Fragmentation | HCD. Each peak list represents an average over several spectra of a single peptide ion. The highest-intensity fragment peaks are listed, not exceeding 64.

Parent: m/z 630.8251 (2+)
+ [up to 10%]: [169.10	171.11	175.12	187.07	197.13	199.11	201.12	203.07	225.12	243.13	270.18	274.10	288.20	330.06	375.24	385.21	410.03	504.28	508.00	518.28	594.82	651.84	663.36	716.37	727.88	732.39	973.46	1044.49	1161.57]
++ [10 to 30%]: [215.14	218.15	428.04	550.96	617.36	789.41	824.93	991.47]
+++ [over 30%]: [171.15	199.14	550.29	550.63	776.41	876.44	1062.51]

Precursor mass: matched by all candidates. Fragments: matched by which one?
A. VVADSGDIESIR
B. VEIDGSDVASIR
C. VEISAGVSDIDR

It's A: VVADSGDIESIR. Ion types: b and y; matched: 14 for A, 5 for B and 2 for C.

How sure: 0.99
Ions assigned:
* 171.11 = internal-VA
* 171.15 = a2+
* 175.12 = y1+
* 187.07 = internal-AD
* 199.14 = b2+
* 201.12 = internal-SI
* 203.07 = internal-DS
* 215.14 = internal-IE-CO
* 225.12 = internal-IE-H2O
* 243.13 = internal-IE
* 270.18 = b3+
* 274.10 = internal-ADS
* 288.20 = y2+
* 375.24 = y3+
* 385.21 = b4+
* 504.28 = y4+
* 617.36 = y5+
* 732.39 = y6+
* 789.41 = y7+
* 876.44 = y8+
* 991.47 = y9+
* 1044.49 = y10-H2O+
* 1062.51 = y10+
* 1161.57 = y11+